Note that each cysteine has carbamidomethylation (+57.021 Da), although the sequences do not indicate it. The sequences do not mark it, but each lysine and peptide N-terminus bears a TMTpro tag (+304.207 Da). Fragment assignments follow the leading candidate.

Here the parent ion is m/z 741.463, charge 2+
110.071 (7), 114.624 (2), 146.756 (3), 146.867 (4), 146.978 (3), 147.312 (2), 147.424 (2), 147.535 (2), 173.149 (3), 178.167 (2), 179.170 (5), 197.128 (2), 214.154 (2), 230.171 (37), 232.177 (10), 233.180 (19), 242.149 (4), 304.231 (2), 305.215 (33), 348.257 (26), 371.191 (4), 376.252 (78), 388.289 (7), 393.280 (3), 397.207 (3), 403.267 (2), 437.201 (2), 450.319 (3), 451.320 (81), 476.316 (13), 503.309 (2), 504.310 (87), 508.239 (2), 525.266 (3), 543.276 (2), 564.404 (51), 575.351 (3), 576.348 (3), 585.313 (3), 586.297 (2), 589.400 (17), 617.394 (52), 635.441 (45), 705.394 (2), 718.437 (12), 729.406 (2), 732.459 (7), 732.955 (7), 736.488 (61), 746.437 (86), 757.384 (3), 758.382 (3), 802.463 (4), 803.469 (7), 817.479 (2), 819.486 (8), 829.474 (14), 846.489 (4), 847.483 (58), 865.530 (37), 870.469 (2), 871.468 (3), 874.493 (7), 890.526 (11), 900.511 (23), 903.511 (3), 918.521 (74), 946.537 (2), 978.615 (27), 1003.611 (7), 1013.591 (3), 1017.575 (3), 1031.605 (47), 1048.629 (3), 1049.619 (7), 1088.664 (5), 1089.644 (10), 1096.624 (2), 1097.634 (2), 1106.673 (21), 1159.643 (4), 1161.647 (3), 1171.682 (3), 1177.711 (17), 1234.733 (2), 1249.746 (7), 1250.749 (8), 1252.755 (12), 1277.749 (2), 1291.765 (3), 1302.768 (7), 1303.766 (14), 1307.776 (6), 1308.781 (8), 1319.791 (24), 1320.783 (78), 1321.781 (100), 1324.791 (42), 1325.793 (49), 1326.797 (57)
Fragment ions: y1 +K at 451.320; y2 +L at 564.404; y3 +A at 635.441; y4 +T at 736.488; y5 +E at 865.530; y6 +L at 978.615; y7 +Q at 1106.673; b1 +A at 376.252; b2 +Q at 504.310; b3 +L at 617.394; b4 +E at 746.437; b5 +T at 847.483; b6 +A at 918.521; b7 +L at 1031.605; y7-H2O at 1088.664; y7-NH3 at 1089.644; b4-NH3 at 729.406; b5-H2O at 829.474; b6-H2O at 900.511; b7-H2O at 1013.591; a1 at 348.257; a2 at 476.316; a3 at 589.400; a4 at 718.437; a5 at 819.486; a6 at 890.526; a7 at 1003.611; prec-H2O++ at 732.459; prec-NH3++ at 732.955; QL-CO internal at 214.154; QL internal at 242.149; QLE internal at 371.191; cleaved tag at 305.215
Proposed sequence: AQLETALK, probability 99%
Modifications: only the fixed ones
Bond coverage: 7 of 7
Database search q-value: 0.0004
Neutral mass: 1480.911 Da
Stretches of unproven order: none

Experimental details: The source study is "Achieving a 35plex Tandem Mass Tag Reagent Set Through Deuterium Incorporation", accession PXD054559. organism=Homo sapiens. Experimental condition: material: cells. The proteins had been digested by trypsin. Fragmentation used: HCD.